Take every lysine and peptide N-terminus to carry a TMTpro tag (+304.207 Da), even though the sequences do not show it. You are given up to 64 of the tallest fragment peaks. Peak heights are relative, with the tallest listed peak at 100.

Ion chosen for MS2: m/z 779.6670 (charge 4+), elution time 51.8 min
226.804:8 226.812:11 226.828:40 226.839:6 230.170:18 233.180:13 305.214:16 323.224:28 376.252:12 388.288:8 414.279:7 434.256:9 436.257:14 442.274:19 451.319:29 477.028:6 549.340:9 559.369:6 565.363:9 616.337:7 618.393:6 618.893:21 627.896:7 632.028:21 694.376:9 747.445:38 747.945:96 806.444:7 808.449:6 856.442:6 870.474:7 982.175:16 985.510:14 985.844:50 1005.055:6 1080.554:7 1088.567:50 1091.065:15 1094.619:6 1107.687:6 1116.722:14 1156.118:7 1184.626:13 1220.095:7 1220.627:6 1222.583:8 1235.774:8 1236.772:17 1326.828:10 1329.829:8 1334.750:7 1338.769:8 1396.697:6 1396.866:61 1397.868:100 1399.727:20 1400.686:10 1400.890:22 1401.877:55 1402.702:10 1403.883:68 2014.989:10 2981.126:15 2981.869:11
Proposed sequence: MIQETEADTKEHAESEAKR [90%]
Chemical formula: C113[13C]21H222N30[15N]6O45S | Calculated monoisotopic mass: 3114.6437 Da | Cleavages seen: 8 of 18 | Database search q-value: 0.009 | From protein: Ribonuclease Y 2 (rny2, Q6ML54) | Location: 176-194 | Measured neutral mass: 3114.639 Da | Order not fixed by the main ion series: Q3-E4, T5-A7, T9-E11, A13-E16, A17-R19
Matched peaks: y3³⁺ = 226.828; y7 = 1094.619; y8²⁺ = 616.337; y11³⁺ = 632.028; y12²⁺ = 1005.055; y17³⁺ = 856.442; b1 = 436.257; b2 = 549.340; b4 = 806.444; b8 = 1222.583; cleaved tag = 305.214

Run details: The sample was prepared from Bdellovibrio bacteriovorus HD100. Experimental condition: strain: HD100 and K-12 MG1655; material: cell pellet; genotype: wild type; medium: Ca/HEPES buffer. Digestion enzyme: trypsin. The mass spectrometer was Orbitrap Fusion Lumos.